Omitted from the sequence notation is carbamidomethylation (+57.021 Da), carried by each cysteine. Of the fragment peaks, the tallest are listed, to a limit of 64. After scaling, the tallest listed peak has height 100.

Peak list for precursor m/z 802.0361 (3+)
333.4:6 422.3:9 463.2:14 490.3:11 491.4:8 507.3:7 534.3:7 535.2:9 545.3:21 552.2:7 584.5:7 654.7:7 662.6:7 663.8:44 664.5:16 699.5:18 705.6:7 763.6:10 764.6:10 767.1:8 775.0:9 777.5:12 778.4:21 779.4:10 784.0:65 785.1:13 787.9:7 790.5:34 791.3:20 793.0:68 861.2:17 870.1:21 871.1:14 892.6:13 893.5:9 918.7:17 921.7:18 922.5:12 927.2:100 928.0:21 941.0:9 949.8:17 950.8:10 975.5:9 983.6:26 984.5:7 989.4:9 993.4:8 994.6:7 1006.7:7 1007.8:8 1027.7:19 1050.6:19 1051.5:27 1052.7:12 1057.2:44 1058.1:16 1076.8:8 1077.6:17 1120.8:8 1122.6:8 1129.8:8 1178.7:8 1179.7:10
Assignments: y3 +VSK = 333.4, y5 +PD = 545.3, y8²⁺ +NEH = 463.2, y10²⁺ +IE = 584.5, y12²⁺ +TE = 699.5, y15²⁺ +EPD = 870.1, y16²⁺ +N = 927.2, y17²⁺ +I = 983.6, y18²⁺ +F = 1057.2, b4 = 552.2, b7 +NEP = 892.6, b4-H2O = 534.3, b4-NH3 = 535.2, b6-NH3 = 778.4, b8-H2O = 989.4, b17-H2O²⁺ = 1027.7, b19²⁺ or y19-H2O²⁺ = 1129.8, b6-NH3 iso1 = 779.4, b7 iso1 = 893.5
Rank 1: QYFINEPDTEIENEHPDVSK 0.99
Modifications: none
Calculated monoisotopic mass: 2403.0866 Da
Cleavages seen: 10 of 19
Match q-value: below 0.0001
Observed mass: 2403.086 Da
Stretches of unproven order: Q1-Y2, E6-P7, T9-E10, I11-E12, N13-H15, P16-D17, V18-K20

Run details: Sample species: Magallana gigas. Conditions of this sample: material: gill mitochondria; extract: phosphoprotein-enriched mitochondrial proteins. The proteins underwent trypsin digestion. MS2 resolution: low (0.5 m/z tolerance).